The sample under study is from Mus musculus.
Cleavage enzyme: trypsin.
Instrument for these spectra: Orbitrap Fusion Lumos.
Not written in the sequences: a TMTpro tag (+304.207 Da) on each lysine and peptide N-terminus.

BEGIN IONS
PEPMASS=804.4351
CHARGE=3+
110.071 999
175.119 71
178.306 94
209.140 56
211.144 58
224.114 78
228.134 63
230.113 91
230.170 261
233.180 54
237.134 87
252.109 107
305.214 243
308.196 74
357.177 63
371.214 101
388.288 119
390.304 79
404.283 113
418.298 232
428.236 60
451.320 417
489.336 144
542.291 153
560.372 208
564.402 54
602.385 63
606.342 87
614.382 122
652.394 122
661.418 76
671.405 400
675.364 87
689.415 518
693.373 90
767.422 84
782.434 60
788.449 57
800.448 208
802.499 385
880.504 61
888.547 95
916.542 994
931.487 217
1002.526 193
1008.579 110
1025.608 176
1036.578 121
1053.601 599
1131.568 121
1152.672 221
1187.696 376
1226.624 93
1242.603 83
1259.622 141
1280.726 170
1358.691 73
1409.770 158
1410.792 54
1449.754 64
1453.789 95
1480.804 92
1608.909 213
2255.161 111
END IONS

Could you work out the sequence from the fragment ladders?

The precursor at m/z 804.4351 with charge 3+ has a neutral mass of 2410.283 Da.

y ladder as read from the C-terminus, with water plus a proton (19.018) as the base:
y1 451.320: +432.302 = K(+304.21)
y2 614.382: +163.062 = Y
y3 671.405: +57.023 = G
y4 800.448: +129.043 = E
y5 931.487: +131.039 = M
y6 1002.526: +71.039 = A
y7 1131.568: +129.042 = E
y8 1259.622: +128.054 = Q
y9 1358.691: +99.069 = V
The last y ion falls 1052.60 short of MH+, which corresponds to an unassigned stretch

b series, N-terminal residue first, counted from a proton (1.007):
b1 418.298: +417.291 = L/I with the terminal +304.21
b2 489.336: +71.038 = A
b3 560.372: +71.036 = A
b4 689.415: +129.043 = E
b5 802.499: +113.084 = L/I
b6 916.542: +114.043 = N
b7 1053.601: +137.059 = H
b8 1152.672: +99.071 = V
b9 1280.726: +128.054 = Q
b10 1409.770: +129.044 = E
b11 1480.804: +71.034 = A

Answer: the peptide is LAAELNHVQEAMEGYK, with calculated mass 2410.281 Da. Telling L from I takes more than these masses.

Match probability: 0.99
Identified fragments: {"y(1)": 451.32, "y(2)": 614.38, "y(3)": 671.41, "y(4)": 800.45, "y(5)": 931.49, "y(6)": 1002.53, "y(7)": 1131.57, "y(8)": 1259.62, "y(9)": 1358.69, "b(1)": 418.30, "b(2)": 489.34, "b(3)": 560.37, "b(4)": 689.42, "b(5)": 802.50, "b(6)": 916.54, "b(7)": 1053.60, "b(8)": 1152.67, "b(9)": 1280.73, "b(10)": 1409.77, "b(11)": 1480.80, "y(4)-H2O": 782.43, "y(8)-NH3": 1242.60, "b(7)-NH3": 1036.58, "a(1)": 390.30, "a(4)": 661.42, "a(6)": 888.55, "a(7)": 1025.61, "int(HV-CO)": 209.14, "int(NH-CO)": 224.11, "int(LN)": 228.13, "int(HV)": 237.13, "int(NH)": 252.11, "int(ELN)": 357.18, "Imm-H": 110.07, "tag ion": 305.21}